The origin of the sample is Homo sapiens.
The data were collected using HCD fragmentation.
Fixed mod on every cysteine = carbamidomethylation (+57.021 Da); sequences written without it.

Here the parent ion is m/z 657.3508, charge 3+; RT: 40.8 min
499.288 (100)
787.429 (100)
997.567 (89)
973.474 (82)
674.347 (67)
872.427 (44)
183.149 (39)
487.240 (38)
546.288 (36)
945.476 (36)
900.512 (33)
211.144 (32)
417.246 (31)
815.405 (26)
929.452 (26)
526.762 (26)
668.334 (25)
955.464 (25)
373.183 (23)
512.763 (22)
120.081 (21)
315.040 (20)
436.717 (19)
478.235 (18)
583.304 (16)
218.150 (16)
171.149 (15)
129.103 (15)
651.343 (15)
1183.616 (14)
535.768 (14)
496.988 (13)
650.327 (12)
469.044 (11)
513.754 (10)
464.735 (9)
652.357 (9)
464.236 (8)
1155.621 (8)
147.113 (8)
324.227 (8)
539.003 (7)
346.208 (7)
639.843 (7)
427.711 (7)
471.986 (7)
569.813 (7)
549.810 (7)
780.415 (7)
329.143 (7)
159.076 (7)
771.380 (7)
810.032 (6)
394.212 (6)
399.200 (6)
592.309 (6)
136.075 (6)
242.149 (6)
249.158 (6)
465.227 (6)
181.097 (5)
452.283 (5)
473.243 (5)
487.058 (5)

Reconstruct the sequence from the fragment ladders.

Precursor m/z 657.3508 at 3+ works out to 1969.031 Da neutral mass.

y series (read from the C-terminus; start 19.018, water plus a proton):
y1 147.113: +128.095 = K
y2 218.150: +71.037 = A
y3 346.208: +128.058 = Q
y4 417.246: +71.038 = A
y5 546.288: +129.042 = E
y6 674.347: +128.059 = Q
y7 787.429: +113.082 = L/I
y8 900.512: +113.083 = L/I
y9 997.567: +97.055 = P
Beyond the last y ion, up to the whole peptide (MH+): 972.47 = a gap, not read here

Start at 1.007 (a proton) and follow the b series from the N-terminus:
b? 373.183: +372.176 = perhaps W + W
b? 668.334: +295.151 = a gap, not read here
b? 815.405: +147.071 = F
b? 872.427: +57.022 = G
b? 973.474: +101.047 = T
b? 1183.616: +210.142 = possibly L/I + P (order not shown)

The steps fix [372.176][295.151]FGTPLLQEAQAK, where a mass stands for residues that they leave open. Read L as L or I.

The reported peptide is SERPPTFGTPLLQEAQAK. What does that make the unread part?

SER accounts for the 372.176 gap (calc. 372.176).
PPT accounts for the 295.151 gap (calc. 295.153).
Its calculated mass is 1969.027 Da, and the precursor gives 1969.031.

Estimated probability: 0.99
Fragment matches:
499.288  y9^2+
787.429  y7
997.567  y9
973.474  b9
674.347  y6
872.427  b8
183.149  internal PL-CO
487.240  b9^2+
546.288  y5
945.476  a9
900.512  y8
211.144  internal PL
417.246  y4
815.405  b7
526.762  b10-H2O^2+
668.334  b6
955.464  b9-H2O
373.183  b3
120.081  immonium F
436.717  b8^2+
478.235  b9-H2O^2+
583.304  b11-H2O^2+
218.150  y2
129.103  y1-H2O
651.343  prec-H2O^3+
1183.616  b11
535.768  b10^2+
650.327  b6-H2O
1155.621  a11
147.113  y1
324.227  internal PLL
346.208  y3
639.843  b12-H2O^2+
427.711  b8-H2O^2+
569.813  y11-NH3^2+
549.810  y10^2+
329.143  internal QEA
159.076  internal GT
399.200  b7-H2O^2+
592.309  b11^2+
242.149  internal LQ